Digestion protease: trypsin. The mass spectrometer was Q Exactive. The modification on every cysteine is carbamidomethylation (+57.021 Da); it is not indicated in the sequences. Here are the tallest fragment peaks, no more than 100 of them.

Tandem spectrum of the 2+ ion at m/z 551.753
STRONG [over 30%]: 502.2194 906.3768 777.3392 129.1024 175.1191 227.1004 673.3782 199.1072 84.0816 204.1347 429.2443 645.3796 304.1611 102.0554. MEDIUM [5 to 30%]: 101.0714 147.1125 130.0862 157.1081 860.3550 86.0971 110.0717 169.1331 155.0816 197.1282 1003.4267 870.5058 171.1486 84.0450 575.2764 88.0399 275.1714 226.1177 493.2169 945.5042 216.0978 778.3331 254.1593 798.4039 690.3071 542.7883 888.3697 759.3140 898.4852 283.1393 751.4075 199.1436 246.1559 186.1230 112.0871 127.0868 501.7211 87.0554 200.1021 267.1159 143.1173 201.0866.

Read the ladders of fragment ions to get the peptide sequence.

Since the precursor at m/z 551.753 has charge 2+, its neutral mass is 1101.491 Da.

Start at 19.018 (water plus a proton) and follow the y series from the C-terminus:
y1 175.1191: +156.1013 = R
y2 246.1559: +71.0368 = A
y 575.2764: +329.1205 = a gap, left open
y 690.3071: +115.0307 = D
y 777.3392: +87.0321 = S
y 906.3768: +129.0376 = E
y 1003.4267: +97.0499 = P
Spacing between the final y ion and MH+: 99.07 = V

That gives VPESD[329.1205]AR; these steps do not settle the rest.

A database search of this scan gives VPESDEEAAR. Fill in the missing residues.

- EEA: calculated 329.122, observed 329.1205
Peptide mass: 1101.494 Da (calculated).

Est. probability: 99%
Peaks accounted for: [(175.1191, "y1"), (246.1559, "y2"), (575.2764, "y5"), (690.3071, "y6"), (777.3392, "y7"), (906.3768, "y8"), (1003.4267, "y9"), (502.2194, "y9++"), (197.1282, "b2"), (157.1081, "y1-H2O"), (759.3140, "y7-H2O"), (888.3697, "y8-H2O"), (493.2169, "y9-H2O++"), (169.1331, "a2"), (84.0450, "Imm-E-H2O"), (88.0399, "Imm-D"), (102.0554, "Imm-E"), (112.0871, "Imm-R-NH3")]
Likely also present: RPPPPGAPGAGK, charge 2, m/z 551.31; its peaks: y1 147.1125, y2 204.1347, b2 254.1593, y3 275.1714, y5 429.2443, b7 673.3782, y9 751.4075, b10 898.4852